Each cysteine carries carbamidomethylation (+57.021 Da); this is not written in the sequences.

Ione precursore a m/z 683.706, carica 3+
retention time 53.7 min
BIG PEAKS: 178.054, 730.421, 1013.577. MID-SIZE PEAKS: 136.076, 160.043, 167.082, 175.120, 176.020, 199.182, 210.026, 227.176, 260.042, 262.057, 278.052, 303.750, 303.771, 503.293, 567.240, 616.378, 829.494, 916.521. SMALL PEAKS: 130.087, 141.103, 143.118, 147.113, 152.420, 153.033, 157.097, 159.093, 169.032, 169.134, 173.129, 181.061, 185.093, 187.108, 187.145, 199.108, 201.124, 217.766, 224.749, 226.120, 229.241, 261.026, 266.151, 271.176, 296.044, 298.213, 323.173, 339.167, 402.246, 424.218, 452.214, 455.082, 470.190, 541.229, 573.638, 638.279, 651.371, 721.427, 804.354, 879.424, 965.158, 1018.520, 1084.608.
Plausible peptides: {"ILATPPQEDAPSVNITNIR": 0.99}
PTMs: none | Calculated monoisotopic mass: 2048.0902 Da | Explained intensity: 37% | Bond coverage: 12 of 18 | From protein: Transketolase (TKT, A0A9L0SW60) | Organism: Equus caballus
Peak identities: 175.120 is y1 | 402.246 is y3 | 503.293 is y4 | 616.378 is y5 | 730.421 is y6 | 829.494 is y7 | 916.521 is y8 | 1013.577 is y9 | 1084.608 is y10 | 227.176 is b2 | 298.213 is b3 | 721.427 is b7 | 271.176 is y2-NH3 | 1018.520 is b10-H2O | 199.182 is a2 | 323.173 is internal PPQ | 424.218 is internal TPPQ | 452.214 is internal PPQE | 470.190 is internal PQED | 541.229 is internal PQEDA | 567.240 is internal PPQED | 638.279 is internal PPQEDA

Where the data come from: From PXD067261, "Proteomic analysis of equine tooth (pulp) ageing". Species sampled: Equus caballus. Sample details: material: dental pulp of cheek tooth; extract: guanidine hydrochloride extract. Protease used: trypsin. The mass spectrometer was Q Exactive HF.